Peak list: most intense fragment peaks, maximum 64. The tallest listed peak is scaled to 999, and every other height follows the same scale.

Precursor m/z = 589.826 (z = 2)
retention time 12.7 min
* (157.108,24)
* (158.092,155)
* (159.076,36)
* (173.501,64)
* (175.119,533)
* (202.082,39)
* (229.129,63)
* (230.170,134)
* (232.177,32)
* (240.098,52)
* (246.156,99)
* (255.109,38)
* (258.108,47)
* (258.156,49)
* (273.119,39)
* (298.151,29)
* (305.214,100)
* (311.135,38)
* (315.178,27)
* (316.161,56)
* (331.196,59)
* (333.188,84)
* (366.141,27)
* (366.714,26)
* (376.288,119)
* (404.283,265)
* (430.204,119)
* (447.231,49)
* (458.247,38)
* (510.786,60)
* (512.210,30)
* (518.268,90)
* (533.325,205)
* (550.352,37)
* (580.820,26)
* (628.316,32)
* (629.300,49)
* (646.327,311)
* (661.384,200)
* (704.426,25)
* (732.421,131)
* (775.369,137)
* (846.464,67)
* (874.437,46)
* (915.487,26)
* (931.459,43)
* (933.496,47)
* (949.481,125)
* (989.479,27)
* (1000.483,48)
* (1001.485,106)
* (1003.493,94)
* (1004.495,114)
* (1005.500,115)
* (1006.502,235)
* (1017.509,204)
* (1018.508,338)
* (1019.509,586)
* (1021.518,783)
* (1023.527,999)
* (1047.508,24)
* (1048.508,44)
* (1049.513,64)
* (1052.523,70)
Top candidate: (tmtpro)-VEQANSAR (confidence 99%)
Molecular formula: C42[13C]7H84N14[15N]2O17
Backbone bonds with an ion: 7 of 7
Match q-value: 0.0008
Neutral mass: 1177.637 Da
Peak assignments: 157.108 = y1-H2O, 158.092 = y1-NH3, 175.119 = y1, 229.129 = y2-NH3, 246.156 = y2, 255.109 = int ANS-H2O, 273.119 = int ANS, 305.214 = tag ion, 315.178 = y3-H2O, 316.161 = y3-NH3, 333.188 = y3, 376.288 = a1, 404.283 = b1, 430.204 = y4-NH3, 447.231 = y4, 518.268 = y5, 533.325 = b2, 580.820 = p-H2O++, 628.316 = y6-H2O, 629.300 = y6-NH3, 646.327 = y6, 661.384 = b3, 704.426 = a4, 732.421 = b4, 775.369 = y7, 846.464 = b5, 915.487 = b6-H2O, 933.496 = b6

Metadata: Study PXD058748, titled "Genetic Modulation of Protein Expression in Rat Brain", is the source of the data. Species sampled: Rattus norvegicus. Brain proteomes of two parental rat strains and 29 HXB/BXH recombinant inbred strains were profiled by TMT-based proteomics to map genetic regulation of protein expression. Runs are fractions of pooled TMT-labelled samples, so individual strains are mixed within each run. Recorded for this sample: material: whole brain. The digestion used trypsin. Which instrument and fragmentation? Orbitrap Fusion and HCD.